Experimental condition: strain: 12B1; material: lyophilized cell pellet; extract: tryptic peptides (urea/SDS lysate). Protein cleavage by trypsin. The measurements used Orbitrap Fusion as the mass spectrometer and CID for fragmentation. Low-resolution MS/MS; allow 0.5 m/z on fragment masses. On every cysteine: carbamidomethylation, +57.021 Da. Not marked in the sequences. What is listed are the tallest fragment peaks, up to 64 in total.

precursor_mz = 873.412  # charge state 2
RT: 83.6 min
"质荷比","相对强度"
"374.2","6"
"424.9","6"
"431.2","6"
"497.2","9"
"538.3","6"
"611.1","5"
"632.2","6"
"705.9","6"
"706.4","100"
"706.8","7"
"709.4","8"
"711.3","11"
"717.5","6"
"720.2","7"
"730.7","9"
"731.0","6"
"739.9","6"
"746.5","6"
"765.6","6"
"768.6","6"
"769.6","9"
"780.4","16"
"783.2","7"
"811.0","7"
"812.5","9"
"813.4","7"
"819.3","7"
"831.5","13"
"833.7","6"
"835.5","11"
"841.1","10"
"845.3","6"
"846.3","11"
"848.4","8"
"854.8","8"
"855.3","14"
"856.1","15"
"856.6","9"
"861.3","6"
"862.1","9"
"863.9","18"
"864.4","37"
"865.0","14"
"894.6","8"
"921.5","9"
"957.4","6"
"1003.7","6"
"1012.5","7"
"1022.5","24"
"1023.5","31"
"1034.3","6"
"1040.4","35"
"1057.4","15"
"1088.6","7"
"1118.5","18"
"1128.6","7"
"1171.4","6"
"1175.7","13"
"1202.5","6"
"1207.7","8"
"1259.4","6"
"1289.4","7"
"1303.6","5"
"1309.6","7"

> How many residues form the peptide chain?
Length: 17 residues.

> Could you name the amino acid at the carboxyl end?
Arginine, written R.

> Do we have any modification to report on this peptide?
The answer is no.

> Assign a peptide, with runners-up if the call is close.
SVVGNGGGPWEPATFDR (firm)

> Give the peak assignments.
706.4 (y6) | 864.4 (prec-H2O++) | 1040.4 (b11) | 1023.5 (b11-NH3) | 1022.5 (b11-H2O) | 1118.5 (y9) | 780.4 (y15++) | 1175.7 (y10) | 835.5 (y7) | 497.2 (b6-NH3) | 1309.6 (b14) | 1012.5 (a11) | 731.0 (y14++) | 538.3 (y4)

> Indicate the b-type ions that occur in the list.
b11 and b14.

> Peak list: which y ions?
y4, y6, y7, y9, y10, y14 and y15.

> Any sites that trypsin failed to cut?
Missed cleavages: none.